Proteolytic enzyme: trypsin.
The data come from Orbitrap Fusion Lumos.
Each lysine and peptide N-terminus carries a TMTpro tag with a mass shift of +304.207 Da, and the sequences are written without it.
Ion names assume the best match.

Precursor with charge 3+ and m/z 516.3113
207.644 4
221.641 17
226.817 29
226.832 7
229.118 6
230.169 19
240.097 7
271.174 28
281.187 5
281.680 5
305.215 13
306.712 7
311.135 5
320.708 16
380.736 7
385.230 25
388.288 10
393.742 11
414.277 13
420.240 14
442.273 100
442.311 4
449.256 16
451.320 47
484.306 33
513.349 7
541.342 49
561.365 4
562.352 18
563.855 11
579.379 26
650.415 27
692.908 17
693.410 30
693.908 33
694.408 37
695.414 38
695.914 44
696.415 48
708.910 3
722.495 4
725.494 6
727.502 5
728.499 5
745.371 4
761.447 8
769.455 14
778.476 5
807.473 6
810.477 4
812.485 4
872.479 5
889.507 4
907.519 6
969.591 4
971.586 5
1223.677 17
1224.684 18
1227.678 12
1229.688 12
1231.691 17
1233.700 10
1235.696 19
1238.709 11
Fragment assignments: y1 = 451.320 | y2 = 579.379 | y3 = 650.415 | y4 = 778.476 | y5 = 907.519 | b1 = 442.273 | b1^2 = 221.641 | b2 = 541.342 | b2^2 = 271.174 | b3^2 = 320.708 | b4 = 769.455 | b4^2 = 385.230 | b5^2 = 449.256 | y2-H2O = 561.365 | y2-NH3 = 562.352 | y2-NH3^2 = 281.680 | y4-NH3 = 761.447 | y5-H2O = 889.507 | a1 = 414.277 | a2 = 513.349 | int VE = 229.118 | whole tag = 305.215
Assignment: HVVEQAQK
ID confidence: confident
Could also be: none
Cleavages seen: 7 of 7; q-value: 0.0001